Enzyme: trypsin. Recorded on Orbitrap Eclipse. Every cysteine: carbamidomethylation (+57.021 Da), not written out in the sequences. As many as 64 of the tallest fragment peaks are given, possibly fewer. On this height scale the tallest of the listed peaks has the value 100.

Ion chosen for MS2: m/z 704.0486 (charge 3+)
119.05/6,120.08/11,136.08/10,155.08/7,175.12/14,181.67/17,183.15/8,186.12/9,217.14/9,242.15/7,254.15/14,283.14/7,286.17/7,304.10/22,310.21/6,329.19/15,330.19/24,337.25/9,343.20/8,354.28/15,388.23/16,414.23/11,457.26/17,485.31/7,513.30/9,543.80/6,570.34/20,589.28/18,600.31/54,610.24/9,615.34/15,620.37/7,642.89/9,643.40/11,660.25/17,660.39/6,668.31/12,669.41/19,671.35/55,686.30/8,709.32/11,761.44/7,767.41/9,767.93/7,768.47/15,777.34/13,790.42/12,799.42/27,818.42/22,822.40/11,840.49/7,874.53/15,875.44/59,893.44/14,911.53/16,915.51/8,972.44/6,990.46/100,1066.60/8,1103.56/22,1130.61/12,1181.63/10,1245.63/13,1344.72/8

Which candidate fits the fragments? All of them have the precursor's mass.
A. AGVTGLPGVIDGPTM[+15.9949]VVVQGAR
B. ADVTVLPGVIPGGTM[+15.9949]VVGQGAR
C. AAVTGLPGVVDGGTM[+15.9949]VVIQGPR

Option C.

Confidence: 99%
Fragment assignments: y_16++ 799.42, y_5 570.34, y_6 669.41, y_4 457.26, y_7 768.47, y_3 329.19, y_1 175.12, internal PGV 254.15, y_12 1245.63, y_16-H2O++ 790.42, y_11 1130.61, y_12-CH4SO 1181.63, b_6 513.30, y_8 915.51, y_11-CH4SO 1066.60, y_13 1344.72, b_4 343.20, b_3 242.15, a_6 485.31, internal QGP 283.14